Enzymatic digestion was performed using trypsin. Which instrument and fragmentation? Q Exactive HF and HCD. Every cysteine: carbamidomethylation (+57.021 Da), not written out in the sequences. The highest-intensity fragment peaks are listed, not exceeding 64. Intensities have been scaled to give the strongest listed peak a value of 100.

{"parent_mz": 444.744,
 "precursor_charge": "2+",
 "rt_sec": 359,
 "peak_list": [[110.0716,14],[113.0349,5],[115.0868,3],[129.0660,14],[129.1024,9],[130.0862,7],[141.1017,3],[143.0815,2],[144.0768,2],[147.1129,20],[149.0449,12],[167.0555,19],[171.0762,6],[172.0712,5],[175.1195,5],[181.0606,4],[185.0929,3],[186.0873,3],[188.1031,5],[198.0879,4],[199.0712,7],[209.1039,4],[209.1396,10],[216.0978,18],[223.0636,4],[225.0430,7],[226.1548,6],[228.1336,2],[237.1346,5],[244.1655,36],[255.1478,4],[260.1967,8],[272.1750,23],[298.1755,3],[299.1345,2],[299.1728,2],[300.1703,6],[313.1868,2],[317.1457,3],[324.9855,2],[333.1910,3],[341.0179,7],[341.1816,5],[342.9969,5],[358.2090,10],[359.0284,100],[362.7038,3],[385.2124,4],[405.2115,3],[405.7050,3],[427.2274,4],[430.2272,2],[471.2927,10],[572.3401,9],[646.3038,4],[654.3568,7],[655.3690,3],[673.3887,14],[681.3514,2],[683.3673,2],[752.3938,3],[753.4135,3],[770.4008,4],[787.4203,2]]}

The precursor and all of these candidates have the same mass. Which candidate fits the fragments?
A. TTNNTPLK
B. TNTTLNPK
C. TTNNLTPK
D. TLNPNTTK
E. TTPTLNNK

B, i.e. TNTTLNPK. Matched fragment ions of the b and y series: 5 for A, 8 for B, 5 for C, 2 for D and 2 for E.

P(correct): 99%
Peak labels:
y1-18 129.10
y1-17 130.09
y1 147.11
a2 188.10
b2-18 198.09
b2-17 199.07
b2 216.10
y2-18 226.15
y2 244.17
b3-18 299.13
b3 317.15
y3-17 341.18
y3 358.21
y7-18^2 385.21
int NTTL 430.23
y4 471.29
y5 572.34
y6 673.39
y7-17 770.40